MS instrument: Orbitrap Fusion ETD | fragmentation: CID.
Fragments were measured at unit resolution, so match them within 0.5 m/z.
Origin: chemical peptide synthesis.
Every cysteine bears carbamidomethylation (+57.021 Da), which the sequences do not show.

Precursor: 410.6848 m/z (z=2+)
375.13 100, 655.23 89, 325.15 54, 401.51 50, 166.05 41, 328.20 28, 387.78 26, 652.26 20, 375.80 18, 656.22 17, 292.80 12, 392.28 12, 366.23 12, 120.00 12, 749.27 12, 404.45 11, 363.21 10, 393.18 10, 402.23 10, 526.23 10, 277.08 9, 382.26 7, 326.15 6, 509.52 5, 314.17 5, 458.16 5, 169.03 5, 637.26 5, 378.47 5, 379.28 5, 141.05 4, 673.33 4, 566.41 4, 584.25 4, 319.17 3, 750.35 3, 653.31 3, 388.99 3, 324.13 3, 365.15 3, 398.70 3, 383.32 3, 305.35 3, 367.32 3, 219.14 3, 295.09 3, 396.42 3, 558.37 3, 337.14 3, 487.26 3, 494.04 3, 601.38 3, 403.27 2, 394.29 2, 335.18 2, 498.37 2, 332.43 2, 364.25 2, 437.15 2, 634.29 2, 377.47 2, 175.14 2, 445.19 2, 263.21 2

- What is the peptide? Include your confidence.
  APGHYEF
How sure: 0.99

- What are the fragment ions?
  y1 (166.05); y2 (295.09); y3 (458.16); y5 (652.26); y6 (749.27); y6 2+ (375.13); b2 (169.03); b4 (363.21); b5 (526.23); b6 (655.23); b6 2+ (328.20); y2-H2O (277.08); y5-H2O (634.29); y6-H2O 2+ (366.23); b6-H2O (637.26); a2 (141.05); a4 (335.18); precursor-H2O 2+ (401.51); immonium F (120.00); b4 isotope (364.25); y5 isotope (653.31); b6 isotope (656.22); y6 isotope (750.35)

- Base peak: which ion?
  m/z 375.13 corresponds to y6 2+, i.e. the last 6 residues (PGHYEF), charge 2+.